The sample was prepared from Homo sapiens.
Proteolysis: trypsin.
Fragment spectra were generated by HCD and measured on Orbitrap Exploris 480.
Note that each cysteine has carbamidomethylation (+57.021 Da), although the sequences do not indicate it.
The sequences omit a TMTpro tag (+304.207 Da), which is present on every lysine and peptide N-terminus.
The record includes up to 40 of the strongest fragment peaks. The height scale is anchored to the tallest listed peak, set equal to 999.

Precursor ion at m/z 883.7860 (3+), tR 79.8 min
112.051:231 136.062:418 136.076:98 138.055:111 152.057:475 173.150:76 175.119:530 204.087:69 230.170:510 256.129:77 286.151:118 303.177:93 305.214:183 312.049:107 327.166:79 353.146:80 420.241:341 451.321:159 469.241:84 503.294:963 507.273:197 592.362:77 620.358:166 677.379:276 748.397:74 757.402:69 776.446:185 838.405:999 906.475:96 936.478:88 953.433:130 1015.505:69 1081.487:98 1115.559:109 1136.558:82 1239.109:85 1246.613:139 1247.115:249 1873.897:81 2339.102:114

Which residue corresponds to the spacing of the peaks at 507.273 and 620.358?
For a gap of 113.085, the match is leucine or isoleucine (L/I), with residue mass 113.084.

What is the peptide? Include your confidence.
DSIGVCAEKQDGYDSLQR
Probability correct: 99%

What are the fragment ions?
mz,ion
838.405,y7
503.294,y4
175.119,y1
420.241,b1
677.379,b4
507.273,b2
776.446,b5
305.214,intact tag
620.358,b3
953.433,y8
286.151,y2-NH3
1115.559,y17++
136.076,immonium Y
1081.487,y9
906.475,b11++
303.177,y2
936.478,b6
1136.558,b8
1873.897,y13
592.362,a3
748.397,y10-H2O++
1015.505,y15++
757.402,y10++

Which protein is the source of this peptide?
Cytokine receptor-like factor 3 (CRLF3, Q8IUI8), residues 331 to 348.